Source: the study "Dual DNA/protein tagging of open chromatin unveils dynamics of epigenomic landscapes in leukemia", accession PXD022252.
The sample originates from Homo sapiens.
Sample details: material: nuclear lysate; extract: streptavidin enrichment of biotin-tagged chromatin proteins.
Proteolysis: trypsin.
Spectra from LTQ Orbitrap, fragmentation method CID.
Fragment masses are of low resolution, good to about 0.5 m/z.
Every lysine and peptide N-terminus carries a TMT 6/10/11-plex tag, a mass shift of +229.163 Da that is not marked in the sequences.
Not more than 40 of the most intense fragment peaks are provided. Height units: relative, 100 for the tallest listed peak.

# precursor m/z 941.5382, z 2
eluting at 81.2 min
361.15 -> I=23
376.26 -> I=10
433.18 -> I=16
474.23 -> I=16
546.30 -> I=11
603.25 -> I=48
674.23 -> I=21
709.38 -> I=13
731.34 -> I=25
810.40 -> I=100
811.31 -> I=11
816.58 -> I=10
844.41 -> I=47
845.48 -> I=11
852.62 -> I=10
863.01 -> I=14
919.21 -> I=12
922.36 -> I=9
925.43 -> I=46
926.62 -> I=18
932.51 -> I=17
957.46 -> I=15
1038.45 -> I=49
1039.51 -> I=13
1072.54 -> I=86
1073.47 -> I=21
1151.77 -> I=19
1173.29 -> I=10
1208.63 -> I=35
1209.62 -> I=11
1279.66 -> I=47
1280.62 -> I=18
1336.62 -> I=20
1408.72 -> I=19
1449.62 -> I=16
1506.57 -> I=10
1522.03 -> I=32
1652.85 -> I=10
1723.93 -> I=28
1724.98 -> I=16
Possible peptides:
1. MLEAGILDTYLGK [99%]
Modifications: only the fixed ones | Elemental formula: C80[13C]8H146N16[15N]2O24S | Error: -3.6 ppm | Matched intensity: 87% | Bond coverage: 12 of 12 | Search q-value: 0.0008 | From protein: T-complex protein 1 subunit theta (CCT8, P50990) | Protein positions: 492-504 | Termini: one end was not made by the enzyme | Stretches of unproven order: none
Peaks accounted for:
361.15 -> I=23 [b1]
376.26 -> I=10 [y1]
433.18 -> I=16 [y2]
474.23 -> I=16 [b2]
546.30 -> I=11 [y3]
603.25 -> I=48 [b3]
674.23 -> I=21 [b4]
709.38 -> I=13 [y4]
731.34 -> I=25 [b5]
810.40 -> I=100 [y5]
811.31 -> I=11 [y5 isotope]
816.58 -> I=10 [?]
844.41 -> I=47 [b6]
845.48 -> I=11 [b6 isotope]
852.62 -> I=10 [?]
863.01 -> I=14 [?]
919.21 -> I=12 [?]
922.36 -> I=9 [?]
925.43 -> I=46 [y6]
926.62 -> I=18 [y6 isotope]
932.51 -> I=17 [parent-H2O^2]
957.46 -> I=15 [b7]
1038.45 -> I=49 [y7]
1039.51 -> I=13 [y7 isotope]
1072.54 -> I=86 [b8]
1073.47 -> I=21 [b8 isotope]
1151.77 -> I=19 [y8]
1173.29 -> I=10 [?]
1208.63 -> I=35 [y9]
1209.62 -> I=11 [y9 isotope]
1279.66 -> I=47 [y10]
1280.62 -> I=18 [y10 isotope]
1336.62 -> I=20 [b10]
1408.72 -> I=19 [y11]
1449.62 -> I=16 [b11]
1506.57 -> I=10 [?]
1522.03 -> I=32 [y12]
1652.85 -> I=10 [?]
1723.93 -> I=28 [?]
1724.98 -> I=16 [?]